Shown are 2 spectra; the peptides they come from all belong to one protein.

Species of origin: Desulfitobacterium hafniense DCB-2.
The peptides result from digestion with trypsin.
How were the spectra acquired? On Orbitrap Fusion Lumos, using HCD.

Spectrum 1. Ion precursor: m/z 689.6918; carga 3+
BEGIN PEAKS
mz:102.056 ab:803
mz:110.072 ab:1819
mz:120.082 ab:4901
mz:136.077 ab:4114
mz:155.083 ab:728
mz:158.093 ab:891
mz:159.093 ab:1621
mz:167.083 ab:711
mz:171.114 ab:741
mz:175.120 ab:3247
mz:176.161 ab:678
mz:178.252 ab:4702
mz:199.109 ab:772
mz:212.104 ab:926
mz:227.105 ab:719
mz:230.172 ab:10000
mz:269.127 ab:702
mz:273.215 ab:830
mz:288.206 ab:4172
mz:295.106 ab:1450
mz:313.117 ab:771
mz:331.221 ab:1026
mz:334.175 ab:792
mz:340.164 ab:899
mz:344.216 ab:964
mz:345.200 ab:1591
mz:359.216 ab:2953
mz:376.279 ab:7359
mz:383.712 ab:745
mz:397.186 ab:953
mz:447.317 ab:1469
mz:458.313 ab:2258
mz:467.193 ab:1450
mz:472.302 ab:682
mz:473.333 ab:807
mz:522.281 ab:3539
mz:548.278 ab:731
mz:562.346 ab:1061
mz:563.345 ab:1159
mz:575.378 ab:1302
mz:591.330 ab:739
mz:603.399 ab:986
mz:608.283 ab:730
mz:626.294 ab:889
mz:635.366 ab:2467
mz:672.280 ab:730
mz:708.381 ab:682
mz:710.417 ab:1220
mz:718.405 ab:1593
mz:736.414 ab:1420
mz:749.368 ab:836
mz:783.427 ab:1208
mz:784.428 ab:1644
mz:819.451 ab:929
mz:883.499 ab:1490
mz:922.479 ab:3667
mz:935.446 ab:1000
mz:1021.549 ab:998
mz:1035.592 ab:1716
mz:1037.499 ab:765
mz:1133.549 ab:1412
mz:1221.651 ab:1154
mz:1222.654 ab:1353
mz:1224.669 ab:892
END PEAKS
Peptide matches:
  (tmt)-EYITTPPTWC(cam)SVDLR [0.99]
Explained peaks: y1 (175.120), y2 (288.206), y6 (749.368), y7 (935.446), y9 (1133.549), b1 (359.216), b2 (522.281), b3 (635.366), b4 (736.414), y1-NH3 (158.093), b4-H2O (718.405), b5-H2O (819.451), a1 (331.221), imm E (102.056), imm Y (136.077), imm W (159.093), whole tag (230.172)

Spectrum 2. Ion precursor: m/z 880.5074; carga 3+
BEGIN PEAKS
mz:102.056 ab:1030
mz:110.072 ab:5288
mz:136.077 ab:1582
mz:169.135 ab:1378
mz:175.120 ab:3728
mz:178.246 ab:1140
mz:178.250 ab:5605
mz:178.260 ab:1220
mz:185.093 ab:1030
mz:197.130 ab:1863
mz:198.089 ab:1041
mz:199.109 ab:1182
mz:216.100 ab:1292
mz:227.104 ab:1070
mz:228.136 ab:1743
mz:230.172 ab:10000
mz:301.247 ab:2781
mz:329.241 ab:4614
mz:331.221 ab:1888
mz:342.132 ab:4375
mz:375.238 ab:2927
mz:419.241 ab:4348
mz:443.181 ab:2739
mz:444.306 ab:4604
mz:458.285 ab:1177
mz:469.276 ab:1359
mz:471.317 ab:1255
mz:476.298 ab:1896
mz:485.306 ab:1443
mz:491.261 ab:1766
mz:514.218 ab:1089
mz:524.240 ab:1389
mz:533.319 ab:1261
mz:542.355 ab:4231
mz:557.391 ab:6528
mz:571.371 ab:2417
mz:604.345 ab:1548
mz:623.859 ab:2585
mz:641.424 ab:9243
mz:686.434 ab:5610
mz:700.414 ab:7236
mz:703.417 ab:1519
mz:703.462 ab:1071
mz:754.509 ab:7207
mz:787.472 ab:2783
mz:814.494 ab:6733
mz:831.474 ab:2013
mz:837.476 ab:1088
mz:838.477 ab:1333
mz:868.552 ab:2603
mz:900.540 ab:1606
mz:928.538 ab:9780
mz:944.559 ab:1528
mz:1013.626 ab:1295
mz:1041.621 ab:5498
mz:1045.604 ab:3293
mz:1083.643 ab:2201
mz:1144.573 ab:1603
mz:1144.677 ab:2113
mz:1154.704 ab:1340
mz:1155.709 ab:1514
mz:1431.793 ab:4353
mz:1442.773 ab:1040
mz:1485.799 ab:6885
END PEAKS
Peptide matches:
  (tmt)-TLIEQNLIPEDVTIQVLTQSR [0.99]
Explained peaks: y1 (175.120), y4 (491.261), y5 (604.345), y6 (703.417), y7 (831.474), y8 (944.559), y9 (1045.604), y10 (1144.677), y13 (1485.799), b1 (331.221), b2 (444.306), b3 (557.391), b4 (686.434), b5 (814.494), b6 (928.538), b7 (1041.621), b8 (1154.704), a6 (900.540), a7 (1013.626), PED internal (342.132), imm E (102.056), whole tag (230.172), b8+i (1155.709)

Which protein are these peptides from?
2-isopropylmalate synthase (leuA, Q24PE3).

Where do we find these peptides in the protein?
EYITTPPTWCSVDLR (25-39), TLIEQNLIPEDVTIQVLTQSR (86-106).

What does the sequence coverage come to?
Covered: 36 of 557 residues = 6%.